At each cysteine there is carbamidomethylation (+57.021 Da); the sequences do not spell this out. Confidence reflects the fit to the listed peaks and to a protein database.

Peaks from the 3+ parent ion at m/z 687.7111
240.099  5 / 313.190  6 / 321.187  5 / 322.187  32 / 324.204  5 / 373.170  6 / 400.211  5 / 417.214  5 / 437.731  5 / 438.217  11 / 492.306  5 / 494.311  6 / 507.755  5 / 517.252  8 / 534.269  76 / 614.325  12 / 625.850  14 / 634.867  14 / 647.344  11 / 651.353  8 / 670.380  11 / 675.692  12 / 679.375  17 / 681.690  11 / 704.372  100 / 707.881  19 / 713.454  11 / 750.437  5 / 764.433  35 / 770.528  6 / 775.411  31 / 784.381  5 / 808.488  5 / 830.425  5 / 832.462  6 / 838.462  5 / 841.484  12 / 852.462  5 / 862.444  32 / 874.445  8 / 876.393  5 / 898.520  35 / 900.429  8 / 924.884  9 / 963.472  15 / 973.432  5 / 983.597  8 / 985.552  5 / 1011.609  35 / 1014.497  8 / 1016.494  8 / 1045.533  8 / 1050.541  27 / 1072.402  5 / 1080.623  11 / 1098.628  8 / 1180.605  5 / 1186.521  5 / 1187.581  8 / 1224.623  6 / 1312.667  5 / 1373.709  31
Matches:
  KVICLVGAGISTSAGIPDFR: almost certain
Monoisotopic mass: 2060.1088 Da | Precursor mass error: +1.3 ppm | Share of listed intensity explained: 62% | Bonds covered: 10 of 19 | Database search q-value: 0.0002 | Neutral mass: 2060.111 Da
Fragment matches: 322.187: y2 | 517.252: y10-NH3(2+) | 534.269: y4 | 634.867: b13-H2O(2+) | 647.344: y5 | 670.380: b14-H2O(2+) | 679.375: b14(2+) | 704.372: y6 | 707.881: b15(2+) | 764.433: b16(2+) | 775.411: y7 | 841.484: b8 | 862.444: y8 | 898.520: b9 | 963.472: y9 | 1011.609: b10 | 1050.541: y10 | 1080.623: b11-H2O | 1098.628: b11

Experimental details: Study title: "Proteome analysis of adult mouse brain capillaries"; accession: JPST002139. The sample is from Mus musculus. Sample conditions: time: adult. The digest was prepared with trypsin. Which instrument? TripleTOF 5600.